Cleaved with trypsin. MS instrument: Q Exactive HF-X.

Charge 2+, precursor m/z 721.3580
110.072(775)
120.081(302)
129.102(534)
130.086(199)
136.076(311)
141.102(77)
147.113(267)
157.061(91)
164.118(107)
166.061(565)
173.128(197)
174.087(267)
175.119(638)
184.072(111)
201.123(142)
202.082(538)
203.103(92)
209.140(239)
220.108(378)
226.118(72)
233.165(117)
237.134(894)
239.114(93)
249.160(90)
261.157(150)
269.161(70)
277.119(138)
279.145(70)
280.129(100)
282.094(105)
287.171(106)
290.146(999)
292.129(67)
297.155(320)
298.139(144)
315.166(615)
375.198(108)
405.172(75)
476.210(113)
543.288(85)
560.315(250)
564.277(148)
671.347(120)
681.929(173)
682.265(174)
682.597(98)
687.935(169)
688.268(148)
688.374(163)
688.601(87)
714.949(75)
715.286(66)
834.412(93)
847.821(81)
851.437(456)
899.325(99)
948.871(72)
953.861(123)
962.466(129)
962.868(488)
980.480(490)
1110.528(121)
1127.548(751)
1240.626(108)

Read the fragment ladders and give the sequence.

Taking the precursor at m/z 721.3580 with its charge of 2+, we get a neutral mass of 1440.701 Da.

The y series goes from the C-terminus, and its starting value is water plus a proton (19.018):
y1 147.113: +128.095 = K
y2 261.157: +114.044 = N
y3 375.198: +114.041 = N
y4 560.315: +185.117 = K(+57.02)
y5 688.374: +128.059 = Q
y6 851.437: +163.063 = Y
y7 980.480: +129.043 = E
y8 1127.548: +147.068 = F
y9 1240.626: +113.078 = L/I
The whole peptide (MH+) lies 201.08 above the last y ion, matching possibly N + S (order not shown)

The b series is read from the N-terminus and starts from a proton (1.007):
b2 202.082: +201.075 = possibly N + S (order not shown)
b3 315.166: +113.084 = L/I

That gives <201.075>LFEYQK[+57.0215]NNK; these steps do not settle the rest. Each L may be isoleucine.

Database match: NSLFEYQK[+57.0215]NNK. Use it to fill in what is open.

201.075 Da is NS, whose residues add up to 201.075.
Peptide mass: 1440.700 Da (calculated).

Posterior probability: 90%
Assignments:
- 120.081: Imm-F
- 129.102: y1-18
- 130.086: y1-17
- 136.076: Imm-Y
- 147.113: y1
- 173.128: int(SL-28)
- 174.087: a2
- 184.072: b2-18
- 201.123: int(SL)
- 202.082: b2
- 261.157: y2
- 277.119: int(FE)
- 287.171: a3
- 292.129: int(YQ)
- 297.155: b3-18
- 298.139: b3-17
- 315.166: b3
- 375.198: y3
- 543.288: y4-17
- 560.315: y4
- 564.277: y8^2
- 671.347: y5-17
- 688.374: y5
- 834.412: y6-17
- 851.437: y6
- 962.466: y7-18
- 980.480: y7
- 1110.528: y8-17
- 1127.548: y8
- 1240.626: y9